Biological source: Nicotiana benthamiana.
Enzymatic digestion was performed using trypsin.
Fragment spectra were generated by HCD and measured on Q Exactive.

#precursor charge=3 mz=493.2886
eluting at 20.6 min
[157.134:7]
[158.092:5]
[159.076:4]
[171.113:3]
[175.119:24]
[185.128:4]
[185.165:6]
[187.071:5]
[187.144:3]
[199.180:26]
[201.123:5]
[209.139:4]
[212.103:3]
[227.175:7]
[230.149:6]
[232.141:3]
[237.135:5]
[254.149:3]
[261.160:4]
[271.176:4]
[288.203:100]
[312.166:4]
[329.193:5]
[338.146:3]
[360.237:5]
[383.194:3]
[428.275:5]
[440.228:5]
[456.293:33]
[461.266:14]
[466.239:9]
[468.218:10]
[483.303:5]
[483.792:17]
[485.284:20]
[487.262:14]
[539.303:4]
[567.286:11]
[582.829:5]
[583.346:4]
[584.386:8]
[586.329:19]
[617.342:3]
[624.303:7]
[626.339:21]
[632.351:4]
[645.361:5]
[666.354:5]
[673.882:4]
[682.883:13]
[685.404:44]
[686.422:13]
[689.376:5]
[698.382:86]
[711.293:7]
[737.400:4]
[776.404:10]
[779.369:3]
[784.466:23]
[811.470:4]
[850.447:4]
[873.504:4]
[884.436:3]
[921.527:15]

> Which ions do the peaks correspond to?
685.404 -> y7, 199.180 -> a2, 175.119 -> y1, 784.466 -> y8, 626.339 -> y13^2, 586.329 -> y6, 921.527 -> y9, 487.262 -> y5, 461.266 -> y9^2, 682.883 -> y14^2, 227.175 -> b2, 329.193 -> y3, 158.092 -> y1-17, 582.829 -> y12^2, 312.166 -> y3-17, 673.882 -> y14-18^2, 617.342 -> y13-18^2, 232.141 -> y2

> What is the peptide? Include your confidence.
ILSSGVHVVVGTPGR (prob. 99%)

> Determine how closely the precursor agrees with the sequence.
theoretical_mz=493.2877; error=+1.8 ppm.